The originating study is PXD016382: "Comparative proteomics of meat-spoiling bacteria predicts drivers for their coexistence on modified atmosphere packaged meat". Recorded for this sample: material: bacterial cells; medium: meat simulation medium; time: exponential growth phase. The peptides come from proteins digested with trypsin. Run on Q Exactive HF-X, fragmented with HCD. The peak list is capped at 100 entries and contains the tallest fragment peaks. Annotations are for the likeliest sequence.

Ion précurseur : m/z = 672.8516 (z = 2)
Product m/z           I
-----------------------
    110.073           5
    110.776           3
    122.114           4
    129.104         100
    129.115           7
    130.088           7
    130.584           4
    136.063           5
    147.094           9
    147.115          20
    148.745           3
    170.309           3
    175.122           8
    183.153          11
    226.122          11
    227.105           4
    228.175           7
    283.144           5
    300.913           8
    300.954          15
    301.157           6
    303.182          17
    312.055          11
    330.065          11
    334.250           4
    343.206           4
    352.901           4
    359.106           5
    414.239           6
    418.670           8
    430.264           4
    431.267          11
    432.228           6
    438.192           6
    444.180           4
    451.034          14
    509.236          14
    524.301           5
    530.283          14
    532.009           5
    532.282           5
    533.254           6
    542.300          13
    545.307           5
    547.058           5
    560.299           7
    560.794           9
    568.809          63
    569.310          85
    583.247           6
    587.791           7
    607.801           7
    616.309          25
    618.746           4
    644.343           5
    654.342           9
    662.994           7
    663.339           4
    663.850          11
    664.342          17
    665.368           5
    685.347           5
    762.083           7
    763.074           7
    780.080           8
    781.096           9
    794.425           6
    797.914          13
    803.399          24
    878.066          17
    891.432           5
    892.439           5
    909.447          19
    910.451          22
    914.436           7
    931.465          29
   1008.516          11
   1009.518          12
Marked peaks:
| m/z | ion |
|---|---|
| 175.122 | y1 +R |
| 303.182 | y2 +Q |
| 432.228 | y3 +E |
| 545.307 | y4 +L |
| 803.399 | y6 +EE |
| 931.465 | y7 +Q |
| 530.283 | y8^2 +K |
| 587.791 | y9^2 +D |
| 616.309 | y10^2 +G |
| 414.239 | b4 |
| 542.300 | b5 +Q |
| 914.436 | y7-17 |
| 607.801 | y10-17^2 |
| 524.301 | b5-18 |
| 663.850 | p-18^2 |
| 664.342 | p-17^2 |
| 129.115 | imm(R) |
Leading candidate: IGDKQEELEQR [high]
Modifications: none
Mass error: +15.3 ppm
Explained intensity: 23%
Bond coverage: 9 of 10
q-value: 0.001
Neutral mass: 1343.689 Da
Residues whose order the peaks leave open: none